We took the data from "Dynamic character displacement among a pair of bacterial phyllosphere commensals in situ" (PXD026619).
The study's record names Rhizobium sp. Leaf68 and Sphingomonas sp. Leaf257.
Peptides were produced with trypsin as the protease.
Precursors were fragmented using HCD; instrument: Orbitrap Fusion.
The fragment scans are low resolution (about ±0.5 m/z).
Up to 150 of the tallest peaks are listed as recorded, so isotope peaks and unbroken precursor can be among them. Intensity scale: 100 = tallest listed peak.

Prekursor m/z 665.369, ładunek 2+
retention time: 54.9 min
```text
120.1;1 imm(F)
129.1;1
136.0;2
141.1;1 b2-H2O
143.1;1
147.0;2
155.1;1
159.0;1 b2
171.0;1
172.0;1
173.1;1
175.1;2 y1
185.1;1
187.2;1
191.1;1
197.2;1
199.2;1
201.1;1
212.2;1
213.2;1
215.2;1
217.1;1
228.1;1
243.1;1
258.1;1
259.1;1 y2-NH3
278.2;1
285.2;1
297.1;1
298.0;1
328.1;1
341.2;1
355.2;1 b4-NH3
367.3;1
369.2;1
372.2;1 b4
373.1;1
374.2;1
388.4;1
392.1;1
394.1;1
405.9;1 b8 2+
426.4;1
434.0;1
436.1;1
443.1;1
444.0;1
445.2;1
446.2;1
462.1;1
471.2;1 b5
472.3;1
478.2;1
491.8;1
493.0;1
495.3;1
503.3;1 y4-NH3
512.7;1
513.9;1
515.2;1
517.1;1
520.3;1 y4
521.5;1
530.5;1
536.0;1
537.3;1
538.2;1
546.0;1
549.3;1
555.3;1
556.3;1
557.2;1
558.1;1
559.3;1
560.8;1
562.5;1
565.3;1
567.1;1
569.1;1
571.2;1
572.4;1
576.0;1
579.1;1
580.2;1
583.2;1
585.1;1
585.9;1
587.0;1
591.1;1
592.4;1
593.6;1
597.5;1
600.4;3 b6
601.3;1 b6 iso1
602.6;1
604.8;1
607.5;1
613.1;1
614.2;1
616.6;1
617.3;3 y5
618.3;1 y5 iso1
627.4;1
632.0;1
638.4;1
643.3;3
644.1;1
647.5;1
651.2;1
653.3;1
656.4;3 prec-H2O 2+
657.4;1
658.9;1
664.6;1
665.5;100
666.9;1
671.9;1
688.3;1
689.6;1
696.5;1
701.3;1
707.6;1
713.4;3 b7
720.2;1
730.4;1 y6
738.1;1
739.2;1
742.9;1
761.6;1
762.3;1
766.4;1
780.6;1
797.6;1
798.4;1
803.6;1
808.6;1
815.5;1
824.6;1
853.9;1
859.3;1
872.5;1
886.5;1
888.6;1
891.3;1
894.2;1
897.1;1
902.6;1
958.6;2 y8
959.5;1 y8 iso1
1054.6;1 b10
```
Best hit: TGGRVELPPFTR (very high, 99%)
Mods: none
Elemental formula: C59H96N18O17
Monoisotopic mass: 1328.7201 Da
Explained intensity: 13%
Bonds covered: 8 of 11
Residues the ladder does not order: T1-G2, G3-R4, P9-F10